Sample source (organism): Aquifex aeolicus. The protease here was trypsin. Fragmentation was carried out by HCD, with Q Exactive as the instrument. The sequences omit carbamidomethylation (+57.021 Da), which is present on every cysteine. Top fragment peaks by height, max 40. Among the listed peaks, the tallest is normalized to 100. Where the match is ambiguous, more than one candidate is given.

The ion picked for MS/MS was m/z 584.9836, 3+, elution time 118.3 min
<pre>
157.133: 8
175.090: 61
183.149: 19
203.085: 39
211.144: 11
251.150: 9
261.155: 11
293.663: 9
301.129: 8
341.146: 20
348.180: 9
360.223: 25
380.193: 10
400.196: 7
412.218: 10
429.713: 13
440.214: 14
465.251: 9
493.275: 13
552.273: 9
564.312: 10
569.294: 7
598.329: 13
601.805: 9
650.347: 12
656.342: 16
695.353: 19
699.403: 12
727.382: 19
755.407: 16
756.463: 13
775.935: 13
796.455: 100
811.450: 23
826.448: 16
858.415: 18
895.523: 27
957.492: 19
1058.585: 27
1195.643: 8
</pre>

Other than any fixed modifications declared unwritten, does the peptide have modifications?
None.

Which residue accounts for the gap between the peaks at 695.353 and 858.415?
The match is tyrosine (Y): gap 163.062, residue mass 163.063.

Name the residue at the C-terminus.
Lysine, K.

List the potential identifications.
{"MAIELHYVPLPENVK": 0.99}

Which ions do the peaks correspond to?
175.090 [a2] | 183.149 [int(PL-28)] | 203.085 [b2] | 211.144 [int(PL)] | 251.150 [int(LH)] | 293.663 [y5(2+)] | 301.129 [int(HY)] | 341.146 [int(PEN)] | 348.180 [b6(2+)] | 360.223 [y3] | 380.193 [int(ELH)] | 400.196 [int(HYV)] | 429.713 [b7(2+)] | 440.214 [int(PENV)] | 493.275 [int(IELH)] | 569.294 [y5-17] | 598.329 [y10(2+)] | 650.347 [int(PLPENV)] | 695.353 [b6] | 699.403 [y6] | 775.935 [y13(2+)] | 796.455 [y7] | 811.450 [y14(2+)] | 858.415 [b7] | 895.523 [y8] | 957.492 [b8] | 1058.585 [y9] | 1195.643 [y10]

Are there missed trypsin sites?
Missed sites: 0.

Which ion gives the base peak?
The peak at m/z 796.455 is y7: the last 7 residues (PLPENVK), charge 1+.